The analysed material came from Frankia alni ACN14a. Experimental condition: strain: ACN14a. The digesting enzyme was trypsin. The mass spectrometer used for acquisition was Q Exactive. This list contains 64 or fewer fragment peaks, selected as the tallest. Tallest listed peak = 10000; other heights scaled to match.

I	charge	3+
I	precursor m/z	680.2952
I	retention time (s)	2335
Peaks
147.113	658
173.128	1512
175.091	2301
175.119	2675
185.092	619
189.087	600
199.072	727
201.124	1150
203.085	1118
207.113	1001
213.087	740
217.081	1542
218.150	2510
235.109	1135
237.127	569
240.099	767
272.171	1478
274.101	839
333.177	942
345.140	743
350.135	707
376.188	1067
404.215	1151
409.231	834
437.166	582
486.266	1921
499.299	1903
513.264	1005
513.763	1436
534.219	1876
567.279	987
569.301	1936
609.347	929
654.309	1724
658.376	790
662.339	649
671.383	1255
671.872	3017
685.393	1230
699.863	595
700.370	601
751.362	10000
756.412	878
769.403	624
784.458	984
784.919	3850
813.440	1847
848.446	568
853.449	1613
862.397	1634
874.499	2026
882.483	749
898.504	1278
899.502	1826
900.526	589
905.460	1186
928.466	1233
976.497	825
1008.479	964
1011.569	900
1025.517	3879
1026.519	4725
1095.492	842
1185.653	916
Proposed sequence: AMSGEYTGFSEQPSYADAK (confidence 99%)
Mods: none | Monoisotopic mass: 2037.8626 Da | Explained intensity: 33% | Bonds covered: 9 of 18 | Protein: ATP synthase gamma chain (atpG, Q0RDB3) | Protein's organism: Frankia alni | Measured neutral mass: 2037.864 Da | Residues the ladder does not order: A1-M2, S3-F9, S10-Q12
Matched peaks:
y7 751.362
y2 218.150
a2 175.091
internal-PSYAD 534.219
y6 654.309
y8-NH3 862.397
y4 404.215
y2-NH3 201.124
b2 203.085
y7²⁺ 376.188
y5 567.279
y3 333.177
y10 1095.492
internal-SGE 274.101
internal-SEQ 345.140
internal-GEY 350.135
y1 147.113
internal-SGEY 437.166
Further peaks fit a co-eluting peptide: KVVETQVNLPDGFTVHPR (3+, m/z 679.37): y1 175.119, y2 272.171, y3 409.231, y5 609.347, b6 685.393, y6 756.412, b7 784.458, y7 813.440, b8 898.504, y8 928.466, y9 1025.517